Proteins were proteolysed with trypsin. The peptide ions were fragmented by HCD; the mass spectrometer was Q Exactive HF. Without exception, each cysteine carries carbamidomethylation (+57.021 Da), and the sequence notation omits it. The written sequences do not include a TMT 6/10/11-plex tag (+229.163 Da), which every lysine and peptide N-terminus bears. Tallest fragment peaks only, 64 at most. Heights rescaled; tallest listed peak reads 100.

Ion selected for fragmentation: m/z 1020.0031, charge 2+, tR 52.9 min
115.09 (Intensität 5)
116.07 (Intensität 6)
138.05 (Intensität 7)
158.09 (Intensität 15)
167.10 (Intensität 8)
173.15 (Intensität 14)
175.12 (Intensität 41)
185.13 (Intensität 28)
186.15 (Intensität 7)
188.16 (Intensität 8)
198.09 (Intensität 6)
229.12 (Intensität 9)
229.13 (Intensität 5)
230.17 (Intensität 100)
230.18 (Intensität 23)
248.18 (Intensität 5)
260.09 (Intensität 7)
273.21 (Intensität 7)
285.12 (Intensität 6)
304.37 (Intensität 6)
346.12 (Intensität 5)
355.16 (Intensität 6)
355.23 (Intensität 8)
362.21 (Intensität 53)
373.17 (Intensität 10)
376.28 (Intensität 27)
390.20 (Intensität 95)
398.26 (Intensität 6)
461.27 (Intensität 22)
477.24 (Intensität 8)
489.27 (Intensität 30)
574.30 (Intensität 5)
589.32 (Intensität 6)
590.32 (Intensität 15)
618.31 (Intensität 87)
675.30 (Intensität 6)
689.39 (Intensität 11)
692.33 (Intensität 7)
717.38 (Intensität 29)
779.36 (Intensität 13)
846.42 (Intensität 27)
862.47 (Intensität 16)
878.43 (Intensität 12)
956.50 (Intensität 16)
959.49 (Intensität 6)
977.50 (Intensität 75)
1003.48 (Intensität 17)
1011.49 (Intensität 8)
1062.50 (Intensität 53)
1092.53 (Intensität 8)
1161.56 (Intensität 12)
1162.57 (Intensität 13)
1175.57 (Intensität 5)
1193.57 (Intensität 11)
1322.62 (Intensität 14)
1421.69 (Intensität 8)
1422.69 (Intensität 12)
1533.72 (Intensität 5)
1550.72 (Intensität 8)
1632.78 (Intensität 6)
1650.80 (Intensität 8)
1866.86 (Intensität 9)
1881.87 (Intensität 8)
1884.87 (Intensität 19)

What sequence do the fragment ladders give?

The precursor ion (m/z 1020.0031, charge 2+) has a neutral mass of 2037.992 Da.

Stepping through the y ions from the C-terminus, beginning from water plus a proton (19.018):
y1 175.12: +156.10 = R
y ion 477.24: +302.12 = an unread stretch
y ion 692.33: +215.09 = a gap (could be N + T, or Q + S, in either order)
y ion 779.36: +87.03 = S
y ion 878.43: +99.07 = V
y ion 977.50: +99.07 = V
y ion 1092.53: +115.03 = D
y ion 1193.57: +101.04 = T
y ion 1322.62: +129.05 = E
y ion 1421.69: +99.07 = V
y ion 1550.72: +129.03 = E
From the end of the y ladder to the whole peptide (MH+): 488.28 = a gap (could be C(+57.02) + V, or M + Q, after taking off the terminal +229.16, in either order)

Reading the b ions from the N-terminus, with a proton (1.007) as the start:
b1 390.20: +389.19 = C(+57.02) with the terminal +229.16
b2 489.27: +99.07 = V
b3 618.31: +129.04 = E
b4 717.38: +99.07 = V
b5 846.42: +129.04 = E
b7 1062.50: +216.08 = a gap (could be D + T, or E + S, in either order)
b8 1161.56: +99.06 = V

Together the steps give CVEVETDVVS{215.09}{302.12}R, with each open stretch written as its mass.

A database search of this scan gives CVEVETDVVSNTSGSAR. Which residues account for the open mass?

NT weighs 215.091, for the gap of 215.09.
SGSA weighs 302.123, for the gap of 302.12.
Its calculated mass is 2037.984 Da, and the precursor gives 2037.992.

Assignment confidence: near certain, 99%
What each peak is: y1 175.12; y5 477.24; y7 692.33; y8 779.36; y9 878.43; y10 977.50; y11 1092.53; y12 1193.57; y13 1322.62; y14 1421.69; y15 1550.72; b1 390.20; b2 489.27; b3 618.31; b4 717.38; b5 846.42; b7 1062.50; b8 1161.56; y1-NH3 158.09; y2-NH3 229.13; y7-NH3 675.30; y10-H2O 959.49; y12-H2O 1175.57; a1 362.21; a2 461.27; a3 590.32; a4 689.39; prec-NH3++ 1011.49; internal VE 229.12; internal ETD 346.12; whole tag 230.17; b8 13C 1162.57; y14 13C 1422.69